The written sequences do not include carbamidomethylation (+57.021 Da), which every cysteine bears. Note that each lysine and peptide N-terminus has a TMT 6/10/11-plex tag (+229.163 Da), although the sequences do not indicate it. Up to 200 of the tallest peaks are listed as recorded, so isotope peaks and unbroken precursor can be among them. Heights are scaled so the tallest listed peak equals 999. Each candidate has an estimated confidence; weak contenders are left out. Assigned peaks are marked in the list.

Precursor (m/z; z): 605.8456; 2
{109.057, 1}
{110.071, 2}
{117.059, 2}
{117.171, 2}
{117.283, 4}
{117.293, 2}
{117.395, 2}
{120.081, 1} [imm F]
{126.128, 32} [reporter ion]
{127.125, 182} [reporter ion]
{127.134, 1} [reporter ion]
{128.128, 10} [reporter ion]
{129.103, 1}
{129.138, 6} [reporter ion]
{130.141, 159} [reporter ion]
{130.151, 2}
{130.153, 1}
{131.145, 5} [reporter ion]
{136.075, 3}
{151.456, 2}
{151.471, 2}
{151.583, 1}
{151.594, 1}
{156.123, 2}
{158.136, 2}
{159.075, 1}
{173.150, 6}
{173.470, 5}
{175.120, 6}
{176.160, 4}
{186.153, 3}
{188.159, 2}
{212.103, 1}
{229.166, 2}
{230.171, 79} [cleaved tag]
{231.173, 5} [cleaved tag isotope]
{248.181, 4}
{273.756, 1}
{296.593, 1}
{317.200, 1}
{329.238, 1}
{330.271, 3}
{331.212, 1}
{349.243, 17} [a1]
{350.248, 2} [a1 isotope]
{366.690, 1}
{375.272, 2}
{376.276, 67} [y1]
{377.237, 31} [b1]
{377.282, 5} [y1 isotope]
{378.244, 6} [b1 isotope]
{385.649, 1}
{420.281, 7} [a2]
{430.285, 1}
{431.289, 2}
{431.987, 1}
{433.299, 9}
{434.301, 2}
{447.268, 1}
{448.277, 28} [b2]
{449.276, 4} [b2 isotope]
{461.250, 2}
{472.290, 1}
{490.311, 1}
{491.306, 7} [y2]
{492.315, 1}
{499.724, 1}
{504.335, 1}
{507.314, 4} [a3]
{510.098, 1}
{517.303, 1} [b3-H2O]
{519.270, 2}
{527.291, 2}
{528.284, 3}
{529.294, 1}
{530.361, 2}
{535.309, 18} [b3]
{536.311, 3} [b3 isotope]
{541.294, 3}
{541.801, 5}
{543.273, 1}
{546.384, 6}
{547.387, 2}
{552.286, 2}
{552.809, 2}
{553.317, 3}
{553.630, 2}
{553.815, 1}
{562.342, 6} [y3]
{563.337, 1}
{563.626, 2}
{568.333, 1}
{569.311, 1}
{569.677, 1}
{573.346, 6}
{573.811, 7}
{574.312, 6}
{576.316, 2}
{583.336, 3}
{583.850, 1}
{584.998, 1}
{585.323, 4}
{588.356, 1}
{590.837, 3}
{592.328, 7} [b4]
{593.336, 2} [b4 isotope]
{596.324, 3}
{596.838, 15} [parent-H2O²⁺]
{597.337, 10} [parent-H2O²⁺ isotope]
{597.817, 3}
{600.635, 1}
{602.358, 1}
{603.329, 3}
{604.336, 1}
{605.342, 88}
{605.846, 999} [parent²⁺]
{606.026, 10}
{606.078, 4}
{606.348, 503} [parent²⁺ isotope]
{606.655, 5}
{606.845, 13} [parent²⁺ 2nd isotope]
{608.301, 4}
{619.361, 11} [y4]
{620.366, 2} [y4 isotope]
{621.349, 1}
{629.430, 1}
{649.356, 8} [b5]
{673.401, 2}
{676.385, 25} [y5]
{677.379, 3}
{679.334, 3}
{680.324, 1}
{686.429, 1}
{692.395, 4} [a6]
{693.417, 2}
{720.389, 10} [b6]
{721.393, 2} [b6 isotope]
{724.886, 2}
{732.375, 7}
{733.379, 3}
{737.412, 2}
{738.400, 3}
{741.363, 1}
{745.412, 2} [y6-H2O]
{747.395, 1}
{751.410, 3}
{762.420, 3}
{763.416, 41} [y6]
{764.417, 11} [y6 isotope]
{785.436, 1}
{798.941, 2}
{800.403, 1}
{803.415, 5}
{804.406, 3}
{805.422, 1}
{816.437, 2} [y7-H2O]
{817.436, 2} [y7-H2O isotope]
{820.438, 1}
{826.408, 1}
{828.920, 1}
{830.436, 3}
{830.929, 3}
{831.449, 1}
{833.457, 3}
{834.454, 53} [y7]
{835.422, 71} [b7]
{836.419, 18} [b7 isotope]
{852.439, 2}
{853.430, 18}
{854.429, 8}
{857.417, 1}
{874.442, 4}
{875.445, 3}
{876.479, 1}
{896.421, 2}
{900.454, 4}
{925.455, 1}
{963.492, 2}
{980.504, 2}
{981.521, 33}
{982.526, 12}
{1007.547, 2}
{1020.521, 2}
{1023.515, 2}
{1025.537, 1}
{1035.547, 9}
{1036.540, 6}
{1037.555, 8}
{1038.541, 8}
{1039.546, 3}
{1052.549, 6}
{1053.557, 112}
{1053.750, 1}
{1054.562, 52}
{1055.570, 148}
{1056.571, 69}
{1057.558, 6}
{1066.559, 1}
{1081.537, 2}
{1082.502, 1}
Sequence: FASGGADK
Est. probability: 99%
PTMs: only the fixed ones | Molecular formula: C48[13C]8H89N11[15N]2O16 | Explained intensity: 73% | Bonds covered: 7 of 7 | Species: Chlamydomonas reinhardtii | Order taken from the database: none

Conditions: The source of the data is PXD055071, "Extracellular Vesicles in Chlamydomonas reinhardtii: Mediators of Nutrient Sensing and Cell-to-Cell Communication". The sample comes from Chlamydomonas reinhardtii. The proteins were cleaved with trypsin. The measurements used Orbitrap Fusion as the mass spectrometer and HCD for fragmentation.